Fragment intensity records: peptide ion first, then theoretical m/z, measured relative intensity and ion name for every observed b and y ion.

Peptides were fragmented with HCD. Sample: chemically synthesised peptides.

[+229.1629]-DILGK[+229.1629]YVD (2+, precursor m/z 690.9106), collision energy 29
345.197[28%] <b(1)>
458.281[17%] <b(2)>
493.326[22%] <b(5)²⁺>
571.365[18%] <b(3)>
574.858[45%] <b(6)²⁺>
624.392[100%] <b(7)²⁺>
628.387[5%] <b(4)>
753.434[3%] <y(4)>
810.456[17%] <y(5)>
923.540[15%] <y(6)>
1036.624[13%] <y(7)>

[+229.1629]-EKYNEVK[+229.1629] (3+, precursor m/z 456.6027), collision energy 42
376.276[100%] <y(1)>
475.344[38%] <y(2)>
487.308[41%] <b(2)>
604.387[20%] <y(3)>
650.371[6%] <b(3)>
718.430[5%] <y(4)>
764.414[2%] <b(4)>

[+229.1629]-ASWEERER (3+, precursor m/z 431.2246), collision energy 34
175.119[86%] <y(1)>
230.635[29%] <y(3)²⁺>
295.156[100%] <y(4)²⁺>
301.207[28%] <b(1)>
304.162[26%] <y(2)>
359.678[3%] <y(5)²⁺>
388.239[67%] <b(2)>
452.717[5%] <y(6)²⁺>
460.263[8%] <y(3)>
494.756[11%] <b(6)²⁺>
496.233[21%] <y(7)²⁺>
574.319[43%] <b(3)>
589.305[3%] <y(4)>
703.361[30%] <b(4)>
718.348[4%] <y(5)>
832.404[7%] <b(5)>
991.459[2%] <y(7)>

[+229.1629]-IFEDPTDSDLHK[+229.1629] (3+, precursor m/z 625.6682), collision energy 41
257.171[48%] <y(2)²⁺>
313.713[4%] <y(3)²⁺>
343.254[25%] <b(1)>
371.226[1%] <y(4)²⁺>
376.276[74%] <y(1)>
414.742[3%] <y(5)²⁺>
490.323[18%] <b(2)>
513.335[45%] <y(2)>
522.780[1%] <y(7)²⁺>
571.306[3%] <y(8)²⁺>
619.365[23%] <b(3)>
626.419[10%] <y(3)>
734.392[100%] <b(4)>
741.446[4%] <y(4)>
828.478[5%] <y(5)>
831.445[2%] <b(5)>
932.493[2%] <b(6)>
943.505[4%] <y(6)>
1044.552[2%] <y(7)>
1047.520[5%] <b(7)>
1141.605[2%] <y(8)>
1249.579[8%] <b(9)>

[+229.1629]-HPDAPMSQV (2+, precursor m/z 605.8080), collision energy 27
118.086[2%] <y(1)>
246.145[29%] <y(2)>
325.677[13%] <b(4)²⁺>
333.177[30%] <y(3)>
367.229[48%] <b(1)>
374.203[68%] <b(5)²⁺>
439.723[61%] <b(6)²⁺>
464.217[2%] <y(4)>
483.239[44%] <b(7)²⁺>
547.269[91%] <b(8)²⁺>
561.270[50%] <y(5)>
579.309[30%] <b(3)>
632.307[9%] <y(6)>
650.346[100%] <b(4)>
747.399[3%] <b(5)>
844.387[11%] <y(8)>
878.439[60%] <b(6)>
965.471[34%] <b(7)>
1093.530[3%] <b(8)>

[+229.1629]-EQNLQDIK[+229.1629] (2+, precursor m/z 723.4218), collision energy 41
359.213[64%] <b(1)>
376.276[70%] <y(1)>
487.271[37%] <b(2)>
489.360[100%] <y(2)>
601.314[67%] <b(3)>
604.387[30%] <y(3)>
714.398[42%] <b(4)>
732.445[22%] <y(4)>
842.457[23%] <b(5)>
845.529[15%] <y(5)>
957.484[94%] <b(6)>
959.572[11%] <y(6)>
1070.568[24%] <b(7)>
1087.631[7%] <y(7)>

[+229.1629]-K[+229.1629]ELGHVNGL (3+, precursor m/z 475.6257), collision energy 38
132.102[4%] <y(1)>
189.123[7%] <y(2)>
294.218[1%] <b(1)²⁺>
303.166[3%] <y(3)>
358.739[13%] <b(2)²⁺>
415.281[11%] <b(3)²⁺>
443.792[88%] <b(4)²⁺>
512.321[100%] <b(5)²⁺>
561.855[4%] <b(6)²⁺>
618.877[2%] <b(7)²⁺>
647.388[1%] <b(8)²⁺>
716.471[1%] <b(2)>
886.576[4%] <b(4)>

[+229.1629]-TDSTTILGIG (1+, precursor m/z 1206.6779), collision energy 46
331.218[21%] <b(1)>
446.245[100%] <b(2)>
533.277[43%] <b(3)>
634.325[35%] <b(4)>
735.372[15%] <b(5)>
848.456[2%] <b(6)>

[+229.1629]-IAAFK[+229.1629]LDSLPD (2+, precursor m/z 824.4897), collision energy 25
231.098[14%] <y(2)>
343.254[9%] <b(1)>
344.182[1%] <y(3)>
414.291[5%] <b(2)>
485.328[3%] <b(3)>
495.331[3%] <b(5)²⁺>
551.873[5%] <b(6)²⁺>
609.387[54%] <b(7)²⁺>
632.397[2%] <b(4)>
652.903[17%] <b(8)²⁺>
709.445[100%] <b(9)²⁺>
757.971[7%] <b(10)²⁺>
1016.583[1%] <y(7)>
1234.688[1%] <y(9)>
1305.725[3%] <y(10)>
1417.882[3%] <b(9)>

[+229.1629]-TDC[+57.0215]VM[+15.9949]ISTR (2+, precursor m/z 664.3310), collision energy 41
175.119[91%] <y(1)>
276.167[19%] <y(2)>
331.218[22%] <b(1)>
363.199[19%] <y(3)>
446.245[100%] <b(2)>
476.283[22%] <y(4)>
606.275[90%] <b(3)>
623.318[32%] <y(5)>
705.344[84%] <b(4)>
722.387[2%] <y(6)>
852.379[17%] <b(5)>
882.417[3%] <y(7)>
965.463[2%] <b(6)>
997.444[1%] <y(8)>
1052.495[3%] <b(7)>

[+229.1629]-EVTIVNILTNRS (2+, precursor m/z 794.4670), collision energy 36
262.151[6%] <y(2)>
359.213[100%] <b(1)>
376.194[7%] <y(3)>
458.281[45%] <b(2)>
477.242[10%] <y(4)>
515.306[6%] <y(9)²⁺>
559.329[48%] <b(3)>
590.326[12%] <y(5)>
672.413[53%] <b(4)>
703.410[7%] <y(6)>
741.946[26%] <b(11)²⁺>
771.481[42%] <b(5)>
817.453[23%] <y(7)>
885.524[62%] <b(6)>
916.521[30%] <y(8)>
998.608[24%] <b(7)>
1029.605[18%] <y(9)>
1111.692[11%] <b(8)>
1130.653[38%] <y(10)>
1212.740[4%] <b(9)>
1229.721[36%] <y(11)>
1326.783[2%] <b(10)>

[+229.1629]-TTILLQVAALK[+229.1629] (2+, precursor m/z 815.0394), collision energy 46
331.218[49%] <b(1)>
376.276[71%] <y(1)>
432.266[100%] <b(2)>
489.360[29%] <y(2)>
545.350[90%] <b(3)>
560.397[22%] <y(3)>
631.434[27%] <y(4)>
658.434[97%] <b(4)>
730.502[12%] <y(5)>
771.518[39%] <b(5)>
858.561[7%] <y(6)>
899.576[25%] <b(6)>
971.645[4%] <y(7)>
998.645[7%] <b(7)>
1069.682[5%] <b(8)>